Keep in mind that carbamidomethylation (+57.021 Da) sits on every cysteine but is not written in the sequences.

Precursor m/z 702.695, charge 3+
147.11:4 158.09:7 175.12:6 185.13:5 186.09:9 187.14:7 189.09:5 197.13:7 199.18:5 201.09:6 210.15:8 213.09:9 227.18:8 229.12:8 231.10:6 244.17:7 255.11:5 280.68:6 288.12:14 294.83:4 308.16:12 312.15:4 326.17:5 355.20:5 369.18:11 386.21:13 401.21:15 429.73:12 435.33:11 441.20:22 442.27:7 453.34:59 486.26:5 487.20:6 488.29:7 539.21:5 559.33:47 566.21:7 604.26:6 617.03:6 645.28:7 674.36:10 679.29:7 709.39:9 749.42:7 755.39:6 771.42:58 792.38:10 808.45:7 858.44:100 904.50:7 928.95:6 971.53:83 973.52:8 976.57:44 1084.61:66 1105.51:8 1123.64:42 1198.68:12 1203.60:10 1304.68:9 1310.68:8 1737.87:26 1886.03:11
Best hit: ETIDYSEAIIISPDAGGAKR, probability 90%
Mods: none | Backbone bonds with an ion: 9 of 19 | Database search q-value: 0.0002 | Source protein: ribose-phosphate diphosphokinase (PRS1, Q5ALK3) | Neutral mass: 2105.063 Da | Residues the ladder does not order: E1-T2, I3-I9, G16-K19
Marked peaks: y1-NH3 (158.09) | y1 (175.12) | int AI (185.13) | int AGG (186.09) | int II-CO (199.18) | int EA (201.09) | b2-H2O (213.09) | int II (227.18) | int ID (229.12) | b2 (231.10) | int SEA (288.12) | b3-H2O (326.17) | y8(2+) (386.21) | int SEAI (401.21) | y9(2+) (429.73) | b4-H2O (441.20) | y10(2+) (486.26) | y5 (488.29) | y6 (559.33) | b5-H2O (604.26) | y7 (674.36) | y8 (771.42) | y9 (858.44) | y10 (971.53) | y11 (1084.61)

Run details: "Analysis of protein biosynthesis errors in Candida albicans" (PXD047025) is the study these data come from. The sample originates from Candida albicans. Sample details: strain: T0; genotype: wild type; material: cells; medium: YPD; time: exponential phase (OD 1.0-1.5). enzyme=trypsin. Instrument of acquisition: Q Exactive.